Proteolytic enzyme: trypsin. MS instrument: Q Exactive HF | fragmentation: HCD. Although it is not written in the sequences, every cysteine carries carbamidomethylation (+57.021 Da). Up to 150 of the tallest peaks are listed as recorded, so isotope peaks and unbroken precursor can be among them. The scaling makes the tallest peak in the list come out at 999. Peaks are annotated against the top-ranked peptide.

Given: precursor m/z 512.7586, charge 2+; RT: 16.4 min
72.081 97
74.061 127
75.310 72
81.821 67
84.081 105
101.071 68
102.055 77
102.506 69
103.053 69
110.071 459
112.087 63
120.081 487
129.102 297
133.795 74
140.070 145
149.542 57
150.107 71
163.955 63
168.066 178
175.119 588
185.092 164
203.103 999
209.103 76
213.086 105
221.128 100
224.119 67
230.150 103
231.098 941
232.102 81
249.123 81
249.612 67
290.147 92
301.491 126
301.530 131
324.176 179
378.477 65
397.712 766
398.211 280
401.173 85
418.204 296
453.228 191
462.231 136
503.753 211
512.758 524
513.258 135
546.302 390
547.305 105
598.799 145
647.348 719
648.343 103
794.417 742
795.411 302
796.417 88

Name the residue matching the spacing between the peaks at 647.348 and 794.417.
A residue mass of 147.068, that of phenylalanine (F), matches the observed gap of 147.069.

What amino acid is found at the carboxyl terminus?
Arginine, i.e. R.

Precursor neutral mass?
Applying (m/z − 1.00728) × 2 yields 1023.503 Da.

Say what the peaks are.
mz,ion
175.119,y1 +R
290.147,y2 +D
418.204,y3 +Q
546.302,y4 +K
647.348,y5 +T
324.176,y5^2
794.417,y6 +F
397.712,y6^2
462.231,y7^2 +E
231.098,b2 +TE
453.228,y7-18^2
213.086,b2-18
74.061,a1
203.103,a2
503.753,precursor-18^2
512.758,precursor^2
221.128,internal FT-28
230.150,internal TK
249.123,internal FT
84.081,imm K-17
101.071,imm Q
102.055,imm E
112.087,imm R-17
120.081,imm F
232.102,b2+i
398.211,y6^2+i
513.258,precursor^2+i
547.305,y4+i

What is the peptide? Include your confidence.
TEFTKQDR
How sure: high

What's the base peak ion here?
What appears at m/z 203.103 is a2, namely the first 2 residues (TE), charge 1+, minus CO.

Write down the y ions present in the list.
y1, y2, y3, y4, y5, y6 and y7.